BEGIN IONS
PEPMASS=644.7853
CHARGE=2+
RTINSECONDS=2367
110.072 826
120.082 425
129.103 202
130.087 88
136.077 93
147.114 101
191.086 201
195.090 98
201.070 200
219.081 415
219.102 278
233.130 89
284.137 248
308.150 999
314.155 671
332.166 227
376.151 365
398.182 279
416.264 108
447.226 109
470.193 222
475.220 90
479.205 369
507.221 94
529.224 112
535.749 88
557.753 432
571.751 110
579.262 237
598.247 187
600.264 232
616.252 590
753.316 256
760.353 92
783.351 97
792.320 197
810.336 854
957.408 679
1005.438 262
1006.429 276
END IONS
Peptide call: MSIFGHSMGGHGA (very high, 99%)
Modified residues: none; Chemical formula: C54H81N17O16S2; Calculated monoisotopic mass: 1287.5489 Da; Error: +5.6 ppm; Share of listed intensity explained: 70%; Cleavages seen: 11 of 12; Species: Homo sapiens; Residues the ladder does not order: none
Fragment matches: y3 (284.137); y5 (398.182); y6 (529.224); y7 (616.252); y8 (753.316); y9 (810.336); y10 (957.408); y10(2+) (479.205); y11(2+) (535.749); y12(2+) (579.262); b2 (219.081); b3 (332.166); b7 (760.353); b10 (1005.438); b11(2+) (571.751); b12(2+) (600.264); y7-H2O (598.247); y9-H2O (792.320); y10-H2O(2+) (470.193); b2-H2O (201.070); b3-H2O (314.155); a2 (191.086); internal GH (195.090); imm(H) (110.072); imm(F) (120.082)

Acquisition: The sample originates from Homo sapiens. The fragments were produced by HCD.